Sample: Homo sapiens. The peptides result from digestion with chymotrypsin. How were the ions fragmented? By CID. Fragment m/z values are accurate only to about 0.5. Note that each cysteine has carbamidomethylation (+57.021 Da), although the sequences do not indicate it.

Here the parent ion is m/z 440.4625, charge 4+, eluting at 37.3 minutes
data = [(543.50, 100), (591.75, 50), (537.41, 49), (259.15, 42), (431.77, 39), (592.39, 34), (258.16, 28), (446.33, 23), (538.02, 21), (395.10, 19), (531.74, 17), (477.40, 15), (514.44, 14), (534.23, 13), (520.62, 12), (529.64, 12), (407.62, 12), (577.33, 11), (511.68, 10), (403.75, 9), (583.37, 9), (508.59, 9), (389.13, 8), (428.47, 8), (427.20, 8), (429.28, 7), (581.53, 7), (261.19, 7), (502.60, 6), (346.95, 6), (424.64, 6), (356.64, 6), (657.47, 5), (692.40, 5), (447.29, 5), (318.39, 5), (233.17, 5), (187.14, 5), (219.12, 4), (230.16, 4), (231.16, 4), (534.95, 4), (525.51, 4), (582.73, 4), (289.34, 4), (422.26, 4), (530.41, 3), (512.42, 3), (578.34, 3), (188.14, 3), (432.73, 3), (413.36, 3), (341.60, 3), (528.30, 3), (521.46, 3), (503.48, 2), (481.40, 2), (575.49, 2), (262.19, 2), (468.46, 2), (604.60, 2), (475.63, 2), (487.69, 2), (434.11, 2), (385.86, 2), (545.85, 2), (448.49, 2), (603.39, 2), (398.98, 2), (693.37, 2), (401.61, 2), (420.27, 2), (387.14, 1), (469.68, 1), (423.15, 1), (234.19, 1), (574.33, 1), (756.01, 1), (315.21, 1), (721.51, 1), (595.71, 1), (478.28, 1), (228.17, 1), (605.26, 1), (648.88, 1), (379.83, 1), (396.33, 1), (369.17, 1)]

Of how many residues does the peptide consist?
Peptide length = 15 residues.

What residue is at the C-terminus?
L/I, leucine or isoleucine.

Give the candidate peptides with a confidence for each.
EHRLECGANDMKVSL, very strong

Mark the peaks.
219.12: y2 +SL, 446.33: y4 +KV, 577.33: y5 +M, 692.40: y6 +D, 403.75: y7^2 +N, 477.40: b8^2, 534.23: b9^2 +N, 591.75: b10^2 +D, 514.44: b13^3 +MKV, 543.50: b14^3 +S, 447.29: y4 M+1, 578.34: y5 M+1, 693.37: y6 M+1

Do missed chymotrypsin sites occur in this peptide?
Count: 1. Location: after L4.

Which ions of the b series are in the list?
b8, b9, b10, b13 and b14.